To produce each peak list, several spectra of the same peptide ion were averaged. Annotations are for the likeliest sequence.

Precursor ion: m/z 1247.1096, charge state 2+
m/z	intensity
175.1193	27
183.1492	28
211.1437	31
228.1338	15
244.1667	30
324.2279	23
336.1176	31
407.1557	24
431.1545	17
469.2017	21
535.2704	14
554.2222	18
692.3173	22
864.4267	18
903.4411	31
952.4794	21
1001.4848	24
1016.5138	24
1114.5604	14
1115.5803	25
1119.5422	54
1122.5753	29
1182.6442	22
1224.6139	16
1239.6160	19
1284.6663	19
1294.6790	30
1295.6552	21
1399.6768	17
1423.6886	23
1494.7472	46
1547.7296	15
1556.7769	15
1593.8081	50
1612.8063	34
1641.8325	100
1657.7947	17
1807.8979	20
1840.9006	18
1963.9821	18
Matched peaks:
228.1338 LGG internal
336.1176 b3
407.1557 b4
535.2704 y4
554.2222 b5
864.4267 y7
1001.4848 y8
1114.5604 y9
1284.6663 y11
1399.6768 y12
1612.8063 y15
1840.9006 y17
Peptide call: DYGAFVDLGGVDGLLHITDMAWK
Confidence: confident
Modified residues: none; Share of listed intensity explained: 24%; Organism: Escherichia coli; Stretches of unproven order: D1-G3, D7-L8, G9-V11, G13-L14, I17-D19, M20-K23

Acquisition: The sample originates from Escherichia coli. Fragmentation technique: HCD.